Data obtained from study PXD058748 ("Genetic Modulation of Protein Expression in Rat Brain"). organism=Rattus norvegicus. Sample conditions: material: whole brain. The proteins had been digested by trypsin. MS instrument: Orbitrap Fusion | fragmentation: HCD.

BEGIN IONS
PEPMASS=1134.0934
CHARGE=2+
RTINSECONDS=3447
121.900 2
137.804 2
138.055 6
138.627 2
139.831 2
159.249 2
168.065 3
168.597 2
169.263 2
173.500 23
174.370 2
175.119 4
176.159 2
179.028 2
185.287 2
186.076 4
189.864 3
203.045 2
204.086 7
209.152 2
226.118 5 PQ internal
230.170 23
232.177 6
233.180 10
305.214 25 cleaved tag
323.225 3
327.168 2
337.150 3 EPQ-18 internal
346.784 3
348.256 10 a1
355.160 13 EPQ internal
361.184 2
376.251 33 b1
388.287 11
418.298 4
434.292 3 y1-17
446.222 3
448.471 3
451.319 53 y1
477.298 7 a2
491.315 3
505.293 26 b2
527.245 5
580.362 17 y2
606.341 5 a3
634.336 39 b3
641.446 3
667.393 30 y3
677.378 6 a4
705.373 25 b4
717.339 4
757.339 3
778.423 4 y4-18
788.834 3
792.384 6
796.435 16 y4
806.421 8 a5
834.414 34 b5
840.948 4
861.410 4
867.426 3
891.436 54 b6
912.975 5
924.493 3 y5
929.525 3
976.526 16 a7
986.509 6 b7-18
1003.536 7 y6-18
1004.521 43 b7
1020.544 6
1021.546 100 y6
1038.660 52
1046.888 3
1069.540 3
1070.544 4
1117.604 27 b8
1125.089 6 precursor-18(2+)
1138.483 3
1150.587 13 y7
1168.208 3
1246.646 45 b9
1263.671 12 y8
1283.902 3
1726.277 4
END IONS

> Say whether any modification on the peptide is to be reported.
Yes - a TMTpro tag on the N-terminus and a TMTpro tag on K15.

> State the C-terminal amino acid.
Lysine, symbol K.

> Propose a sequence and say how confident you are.
(+304.21)-AEEAEGILEPQESEK(+304.21)
Assignment confidence: 99%

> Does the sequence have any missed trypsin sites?
No, none.